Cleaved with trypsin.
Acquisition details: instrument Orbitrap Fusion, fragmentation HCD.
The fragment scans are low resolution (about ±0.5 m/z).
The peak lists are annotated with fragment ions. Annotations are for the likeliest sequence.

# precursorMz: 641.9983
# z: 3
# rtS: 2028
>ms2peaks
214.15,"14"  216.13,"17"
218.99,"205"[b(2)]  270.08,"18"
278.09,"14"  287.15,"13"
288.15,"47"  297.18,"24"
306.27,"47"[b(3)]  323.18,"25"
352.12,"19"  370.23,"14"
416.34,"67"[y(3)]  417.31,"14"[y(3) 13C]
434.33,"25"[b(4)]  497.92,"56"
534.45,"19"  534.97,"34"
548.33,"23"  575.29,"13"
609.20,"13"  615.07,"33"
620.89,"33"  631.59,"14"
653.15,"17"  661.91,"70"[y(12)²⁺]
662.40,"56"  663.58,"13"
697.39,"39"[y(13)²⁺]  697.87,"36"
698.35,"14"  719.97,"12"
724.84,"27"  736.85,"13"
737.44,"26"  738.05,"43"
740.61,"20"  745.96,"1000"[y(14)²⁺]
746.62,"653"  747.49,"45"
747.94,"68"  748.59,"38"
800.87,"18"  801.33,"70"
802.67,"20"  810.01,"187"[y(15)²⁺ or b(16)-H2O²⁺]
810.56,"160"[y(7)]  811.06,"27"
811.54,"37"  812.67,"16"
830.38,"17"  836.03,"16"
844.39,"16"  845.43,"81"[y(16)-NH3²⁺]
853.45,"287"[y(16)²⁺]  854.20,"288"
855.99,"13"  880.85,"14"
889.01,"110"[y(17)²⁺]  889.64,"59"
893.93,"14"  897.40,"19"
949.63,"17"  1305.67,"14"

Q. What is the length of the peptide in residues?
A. It contains 18 residues.

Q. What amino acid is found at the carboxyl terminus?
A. R, arginine.

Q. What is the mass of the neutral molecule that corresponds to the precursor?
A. Multiplying (m/z − 1.00728) by 3 gives a neutral mass of 1922.973 Da.

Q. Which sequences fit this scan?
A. {"M[Oxidation]ASQPAGNNARPPTVQIR": "99%"}